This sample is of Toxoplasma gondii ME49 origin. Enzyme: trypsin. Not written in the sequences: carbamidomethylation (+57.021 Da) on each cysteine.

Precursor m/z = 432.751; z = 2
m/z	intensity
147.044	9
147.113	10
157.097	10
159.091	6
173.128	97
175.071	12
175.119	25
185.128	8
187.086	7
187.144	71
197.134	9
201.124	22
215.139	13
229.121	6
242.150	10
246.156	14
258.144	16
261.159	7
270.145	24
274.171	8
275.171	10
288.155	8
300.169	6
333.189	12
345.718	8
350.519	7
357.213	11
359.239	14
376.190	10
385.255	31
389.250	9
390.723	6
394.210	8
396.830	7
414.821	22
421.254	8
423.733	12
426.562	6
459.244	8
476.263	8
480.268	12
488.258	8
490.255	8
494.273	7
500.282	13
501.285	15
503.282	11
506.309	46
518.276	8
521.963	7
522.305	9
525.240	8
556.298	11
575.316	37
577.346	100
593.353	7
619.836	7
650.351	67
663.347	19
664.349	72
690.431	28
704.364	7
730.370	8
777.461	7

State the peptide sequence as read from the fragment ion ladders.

The neutral mass is 863.487 Da for the 2+ precursor at m/z 432.751.

y fragments, read from the C-terminus, starting with one water and one proton (19.018):
y1 175.119: +156.101 = R
y2 246.156: +71.037 = A
y3 359.239: +113.083 = L/I
y4 506.309: +147.070 = F
y5 577.346: +71.037 = A
y6 690.431: +113.085 = L/I
y7 777.461: +87.030 = S
Between the last y ion and the whole peptide (MH+): 87.03 = S

b ions read from the N-terminal end; the starting point is a proton (1.007):
b2 175.071: +174.064 = a mass that would fit S + S
b3 288.155: +113.084 = L/I

The peptide that matches is SSIAFLAR, with a calculated mass of 863.487 Da. Telling L from I takes more than these masses.

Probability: 99%
Labelled peaks: 175.071 -> b2 | 175.119 -> y1 | 246.156 -> y2 | 270.145 -> b3-18 | 288.155 -> b3 | 345.718 -> y6(2+) | 359.239 -> y3 | 506.309 -> y4 | 577.346 -> y5 | 690.431 -> y6 | 777.461 -> y7